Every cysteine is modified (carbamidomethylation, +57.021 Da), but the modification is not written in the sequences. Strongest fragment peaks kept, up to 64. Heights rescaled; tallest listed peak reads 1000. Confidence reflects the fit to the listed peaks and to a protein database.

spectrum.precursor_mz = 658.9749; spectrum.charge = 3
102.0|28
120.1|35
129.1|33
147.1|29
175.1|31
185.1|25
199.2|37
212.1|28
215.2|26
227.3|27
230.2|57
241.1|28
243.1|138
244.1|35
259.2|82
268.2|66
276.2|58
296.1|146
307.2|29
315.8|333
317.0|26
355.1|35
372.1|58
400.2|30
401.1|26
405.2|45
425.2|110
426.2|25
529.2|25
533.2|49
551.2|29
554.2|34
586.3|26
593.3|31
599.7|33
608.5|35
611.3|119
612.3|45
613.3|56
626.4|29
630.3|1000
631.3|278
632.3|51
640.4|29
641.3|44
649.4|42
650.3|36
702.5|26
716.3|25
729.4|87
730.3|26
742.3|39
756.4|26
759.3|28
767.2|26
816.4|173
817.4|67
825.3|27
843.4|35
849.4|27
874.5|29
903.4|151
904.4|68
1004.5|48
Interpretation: [-17.0265]-QALEEGMTQTSSVPQETR - 0.99
Elemental formula: C80H131N23O33S
Calculated monoisotopic mass: 1973.9000 Da
Mass error: +1.4 ppm
Bonds covered: 15 of 17
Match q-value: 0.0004
Source protein: Histone-lysine N-methyltransferase SETD5 (Setd5, Q5XJV7)
Organism: Mus musculus
Peak assignments: {"y5": 630.3, "y5^2+": 315.8, "y5 isotope": 631.3, "y7": 816.4, "y8": 903.4, "b3": 296.1, "b6": 611.3, "b4": 425.2, "y6": 729.4, "y2-NH3": 259.2, "y8 isotope": 904.4, "y7 isotope": 817.4, "a3": 268.2, "y2": 276.2, "y5-NH3": 613.3, "y4": 533.2, "y9": 1004.5, "y3": 405.2, "b7": 742.3, "b8": 843.4, "b5": 554.2, "y1": 175.1, "b6-H2O": 593.3, "b8-H2O": 825.3, "y6 isotope": 730.3, "b4 isotope": 426.2}

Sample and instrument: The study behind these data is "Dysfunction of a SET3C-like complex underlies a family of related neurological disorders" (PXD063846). Biological source: Mus musculus. Enzymatic digestion was performed using trypsin. The data were collected using HCD fragmentation. Fragments were measured at unit resolution, so match them within 0.5 m/z.